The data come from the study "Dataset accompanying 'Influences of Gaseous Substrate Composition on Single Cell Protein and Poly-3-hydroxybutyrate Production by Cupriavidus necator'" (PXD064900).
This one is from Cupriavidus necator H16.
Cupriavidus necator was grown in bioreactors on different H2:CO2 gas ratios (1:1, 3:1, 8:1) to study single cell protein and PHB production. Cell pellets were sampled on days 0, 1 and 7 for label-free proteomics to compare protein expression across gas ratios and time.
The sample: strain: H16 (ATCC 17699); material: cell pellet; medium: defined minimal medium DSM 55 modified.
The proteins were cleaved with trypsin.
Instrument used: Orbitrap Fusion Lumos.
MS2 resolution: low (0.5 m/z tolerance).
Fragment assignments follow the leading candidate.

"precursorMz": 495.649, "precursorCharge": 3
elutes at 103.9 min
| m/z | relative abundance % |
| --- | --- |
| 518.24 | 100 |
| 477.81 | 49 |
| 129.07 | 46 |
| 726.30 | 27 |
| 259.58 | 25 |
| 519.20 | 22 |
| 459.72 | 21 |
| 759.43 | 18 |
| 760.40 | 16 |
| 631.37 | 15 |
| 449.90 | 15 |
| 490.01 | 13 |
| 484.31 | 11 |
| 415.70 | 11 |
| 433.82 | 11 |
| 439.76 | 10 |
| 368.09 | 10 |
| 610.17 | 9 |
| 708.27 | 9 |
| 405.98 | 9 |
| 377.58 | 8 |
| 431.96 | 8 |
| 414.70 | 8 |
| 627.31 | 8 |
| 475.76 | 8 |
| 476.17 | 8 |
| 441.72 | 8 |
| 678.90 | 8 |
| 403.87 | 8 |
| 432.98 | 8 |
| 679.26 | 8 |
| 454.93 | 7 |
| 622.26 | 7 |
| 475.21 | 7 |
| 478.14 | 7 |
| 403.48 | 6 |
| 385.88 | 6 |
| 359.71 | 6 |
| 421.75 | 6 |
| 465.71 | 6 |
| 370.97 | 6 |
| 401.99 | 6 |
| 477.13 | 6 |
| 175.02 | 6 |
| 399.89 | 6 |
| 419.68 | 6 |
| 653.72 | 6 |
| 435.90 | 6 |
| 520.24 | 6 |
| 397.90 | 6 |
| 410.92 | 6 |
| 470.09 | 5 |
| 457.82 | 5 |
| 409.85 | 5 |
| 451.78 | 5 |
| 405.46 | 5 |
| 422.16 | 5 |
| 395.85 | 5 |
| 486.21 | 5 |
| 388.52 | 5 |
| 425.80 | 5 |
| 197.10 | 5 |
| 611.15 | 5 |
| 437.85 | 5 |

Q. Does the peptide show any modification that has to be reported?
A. None to report.

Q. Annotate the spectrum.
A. {"y(1)": 175.02, "y(4)": 518.24, "y(4)++": 259.58, "y(5)": 631.37, "y(6)": 759.43, "y(10)+++": 377.58, "y(12)++": 678.90, "b(6)": 627.31, "b(7)": 726.30, "b(9)++": 484.31, "y(4) isotope": 519.20}

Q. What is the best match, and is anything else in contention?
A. KLNATVVKLPFVR (99%)

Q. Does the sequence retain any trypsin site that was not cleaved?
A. No cut occurred after K1 and K8, so the count is 2.

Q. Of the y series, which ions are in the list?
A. y1, y4, y5, y6, y10 and y12.